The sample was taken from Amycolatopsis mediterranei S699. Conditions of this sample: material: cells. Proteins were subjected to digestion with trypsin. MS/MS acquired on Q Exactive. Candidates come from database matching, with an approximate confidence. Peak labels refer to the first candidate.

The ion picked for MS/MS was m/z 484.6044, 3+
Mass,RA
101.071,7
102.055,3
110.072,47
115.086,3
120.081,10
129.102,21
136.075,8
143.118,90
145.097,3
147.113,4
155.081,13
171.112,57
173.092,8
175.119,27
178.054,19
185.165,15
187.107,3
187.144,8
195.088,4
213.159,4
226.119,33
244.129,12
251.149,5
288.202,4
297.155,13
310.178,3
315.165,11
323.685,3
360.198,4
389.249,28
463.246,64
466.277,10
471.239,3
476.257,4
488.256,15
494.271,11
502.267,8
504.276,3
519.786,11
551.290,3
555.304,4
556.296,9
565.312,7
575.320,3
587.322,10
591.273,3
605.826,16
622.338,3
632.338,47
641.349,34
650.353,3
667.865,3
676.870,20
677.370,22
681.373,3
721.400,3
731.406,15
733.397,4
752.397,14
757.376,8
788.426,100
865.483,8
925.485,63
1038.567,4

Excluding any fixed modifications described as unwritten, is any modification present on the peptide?
No reportable modification.

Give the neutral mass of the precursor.
The neutral mass is 1450.791 Da, from (m/z − 1.00728) × 3.

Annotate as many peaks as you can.
y1 +R (175.119), y2 +L (288.202), y3 +T (389.249), y4 +D (504.276), y5 +A (575.320), y6 +G (632.338), y7 +V (731.406), y8 +G (788.426), y9 +H (925.485), y9++ (463.246), y10 +L (1038.567), y10++ (519.786), y11++ +A (555.304), y12++ +T (605.826), y13++ +A (641.349), y14++ +A (676.870), b2 +VA (171.112), b8 (721.400), y4-NH3++ (244.129), y14-H2O++ (667.865), b7-H2O++ (323.685), a2 (143.118), internal AT-CO (145.097), internal AT-H2O (155.081), internal AT (173.092), internal HG (195.088), internal LH (251.149), internal AATA (315.165), immonium H (110.072), y14++ 13C (677.370)

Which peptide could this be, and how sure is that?
VAATALHGVGADTLR
Certainty: 99%

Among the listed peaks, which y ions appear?
y1, y2, y3, y4, y5, y6, y7, y8, y9, y10, y11, y12, y13 and y14.

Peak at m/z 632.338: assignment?
For m/z 632.338, the assignment is y6: the last 6 residues (GADTLR), charge 1+.